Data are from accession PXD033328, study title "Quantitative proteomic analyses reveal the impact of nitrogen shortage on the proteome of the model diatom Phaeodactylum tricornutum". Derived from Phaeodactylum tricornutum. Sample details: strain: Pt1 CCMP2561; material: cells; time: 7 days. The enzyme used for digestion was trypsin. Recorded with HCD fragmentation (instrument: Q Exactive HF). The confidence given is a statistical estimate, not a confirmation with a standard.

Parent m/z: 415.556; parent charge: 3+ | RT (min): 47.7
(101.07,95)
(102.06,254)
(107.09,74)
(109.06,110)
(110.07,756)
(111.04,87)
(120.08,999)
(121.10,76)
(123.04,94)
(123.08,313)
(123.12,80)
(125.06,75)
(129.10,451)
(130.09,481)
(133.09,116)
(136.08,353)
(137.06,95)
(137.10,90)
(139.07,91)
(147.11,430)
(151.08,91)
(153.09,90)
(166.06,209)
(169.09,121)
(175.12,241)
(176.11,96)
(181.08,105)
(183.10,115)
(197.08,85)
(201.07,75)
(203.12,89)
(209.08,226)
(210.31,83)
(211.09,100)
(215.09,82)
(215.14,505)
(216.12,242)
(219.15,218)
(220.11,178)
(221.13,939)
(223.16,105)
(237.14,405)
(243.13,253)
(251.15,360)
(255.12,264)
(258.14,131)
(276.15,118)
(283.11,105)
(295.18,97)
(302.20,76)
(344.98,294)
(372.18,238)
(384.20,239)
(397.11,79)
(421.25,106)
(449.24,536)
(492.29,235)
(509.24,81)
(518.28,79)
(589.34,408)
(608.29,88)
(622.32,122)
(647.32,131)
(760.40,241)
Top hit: TFVHLEELEK [0.99]
Mods: none; Intensity explained: 44%; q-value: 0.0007; Organism: Phaeodactylum tricornutum; Neutral mass: 1243.646 Da; Order taken from the database: T1-V3, E7-L8
Matched peaks: E immonium (102.06), H immonium (110.07), F immonium (120.08), y1-H2O+ (129.10), y1-NH3+ (130.09), y1+ (147.11), a2+ (221.13), y2-H2O+ (258.14), y2+ (276.15), internal LEE (372.18), internal FVH (384.20), y7++ (449.24), internal HLEE (509.24), y4+ (518.28), y5+ (647.32), y6+ (760.40)